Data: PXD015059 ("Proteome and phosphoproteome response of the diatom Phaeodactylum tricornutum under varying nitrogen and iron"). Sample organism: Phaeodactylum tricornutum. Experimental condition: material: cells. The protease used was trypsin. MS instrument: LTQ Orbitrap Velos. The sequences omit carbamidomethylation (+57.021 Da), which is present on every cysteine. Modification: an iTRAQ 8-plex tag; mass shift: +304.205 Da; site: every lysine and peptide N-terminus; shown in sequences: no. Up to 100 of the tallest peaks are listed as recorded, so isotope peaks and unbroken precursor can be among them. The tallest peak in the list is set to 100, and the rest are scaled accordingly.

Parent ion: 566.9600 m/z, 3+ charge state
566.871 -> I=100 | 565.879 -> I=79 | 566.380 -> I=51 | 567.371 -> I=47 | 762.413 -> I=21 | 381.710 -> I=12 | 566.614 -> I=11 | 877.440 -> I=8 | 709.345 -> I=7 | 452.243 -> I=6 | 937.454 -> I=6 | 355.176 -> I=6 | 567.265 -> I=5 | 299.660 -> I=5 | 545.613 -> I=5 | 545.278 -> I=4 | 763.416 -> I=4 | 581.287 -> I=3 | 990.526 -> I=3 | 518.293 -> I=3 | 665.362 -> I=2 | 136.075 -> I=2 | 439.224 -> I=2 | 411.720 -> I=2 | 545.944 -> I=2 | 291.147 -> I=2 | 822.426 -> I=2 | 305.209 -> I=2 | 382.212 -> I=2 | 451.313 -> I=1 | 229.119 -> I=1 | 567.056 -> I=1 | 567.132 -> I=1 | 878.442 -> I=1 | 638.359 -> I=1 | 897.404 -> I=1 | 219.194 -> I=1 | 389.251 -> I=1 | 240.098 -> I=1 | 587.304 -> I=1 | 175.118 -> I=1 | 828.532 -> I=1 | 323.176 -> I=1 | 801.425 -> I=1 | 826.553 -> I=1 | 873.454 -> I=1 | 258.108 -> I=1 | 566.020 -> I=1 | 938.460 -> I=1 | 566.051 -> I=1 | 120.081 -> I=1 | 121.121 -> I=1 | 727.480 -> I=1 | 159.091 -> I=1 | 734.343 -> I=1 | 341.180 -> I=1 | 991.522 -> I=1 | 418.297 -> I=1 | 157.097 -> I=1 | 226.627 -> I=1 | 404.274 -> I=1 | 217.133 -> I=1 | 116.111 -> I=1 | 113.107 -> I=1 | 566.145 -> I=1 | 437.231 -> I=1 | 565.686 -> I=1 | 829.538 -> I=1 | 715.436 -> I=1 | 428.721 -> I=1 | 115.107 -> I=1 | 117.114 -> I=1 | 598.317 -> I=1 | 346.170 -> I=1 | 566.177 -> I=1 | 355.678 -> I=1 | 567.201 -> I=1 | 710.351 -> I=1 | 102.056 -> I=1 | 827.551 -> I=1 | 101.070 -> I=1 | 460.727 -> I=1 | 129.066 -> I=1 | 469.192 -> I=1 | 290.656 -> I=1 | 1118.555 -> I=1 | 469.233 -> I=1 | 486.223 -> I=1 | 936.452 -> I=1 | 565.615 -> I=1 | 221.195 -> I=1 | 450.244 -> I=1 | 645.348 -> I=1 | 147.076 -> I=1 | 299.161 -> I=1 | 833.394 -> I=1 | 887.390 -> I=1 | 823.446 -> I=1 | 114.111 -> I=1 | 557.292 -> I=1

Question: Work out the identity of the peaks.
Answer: immonium Q at 101.070; immonium E at 102.056; reporter at 113.107; reporter at 114.111; reporter at 115.107; reporter at 116.111; reporter at 117.114; reporter at 121.121; y1 at 175.118; int LD at 229.119; int EQ-18 at 240.098; int EQ at 258.108; y6^2 at 381.710; y6^2 isotope at 382.212; y3 at 389.251; y7^2 at 439.224; b1 at 452.243; y4 at 518.293; b2 at 581.287; b3-64 at 645.348; y5 at 665.362; b3 at 709.345; b3 isotope at 710.351; y6 at 762.413; y6 isotope at 763.416; b4 at 822.426; y7 at 877.440; y7 isotope at 878.442; b5 at 937.454; b5 isotope at 938.460; y8 at 990.526; y8 isotope at 991.522

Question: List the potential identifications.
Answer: {"M[Oxidation]EQLDPFETLR": "99%"}

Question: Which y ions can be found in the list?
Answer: y1, y3, y4, y5, y6, y7 and y8.

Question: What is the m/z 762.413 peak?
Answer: At m/z 762.413: y6, corresponding to the last 6 residues (PFETLR), charge 1+.

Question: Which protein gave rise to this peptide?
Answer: Uncharacterized protein (PTTT1_LOCUS45988, A0A8J9X6B6), residues 31 to 41.